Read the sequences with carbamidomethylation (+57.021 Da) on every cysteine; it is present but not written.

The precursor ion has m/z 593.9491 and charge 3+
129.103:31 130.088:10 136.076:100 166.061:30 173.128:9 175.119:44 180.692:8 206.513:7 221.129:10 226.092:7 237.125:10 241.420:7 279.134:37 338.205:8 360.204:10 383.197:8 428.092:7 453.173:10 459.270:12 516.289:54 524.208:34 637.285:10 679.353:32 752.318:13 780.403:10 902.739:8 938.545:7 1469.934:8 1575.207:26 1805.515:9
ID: (+27.99)-HETGAIDTFTYGVANR, probability 90%
Elemental formula: C77H114N22O27 | Monoisotopic mass: 1778.8224 Da | Observed mass: 1778.825 Da | Order not shown by the fragments: E2-G4, T8-F9, A14-N15
Marked peaks: 136.076 [immonium Y] | 166.061 [b(1)] | 175.119 [y(1)] | 360.204 [y(3)] | 453.173 [b(4)] | 459.270 [y(4)] | 516.289 [y(5)] | 524.208 [b(5)] | 637.285 [b(6)] | 679.353 [y(6)] | 752.318 [b(7)] | 780.403 [y(7)]

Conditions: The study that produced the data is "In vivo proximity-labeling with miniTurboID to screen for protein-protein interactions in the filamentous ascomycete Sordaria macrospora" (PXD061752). This sample is of Sordaria macrospora origin. Recorded for this sample: material: mycelium, biotin affinity-enriched proteins; medium: Biomalt maize medium. Peptides were generated by digestion with trypsin. The instrument used was Q Exactive HF. Where isotope peaks gave a fragment's charge, it was converted to its singly charged m/z.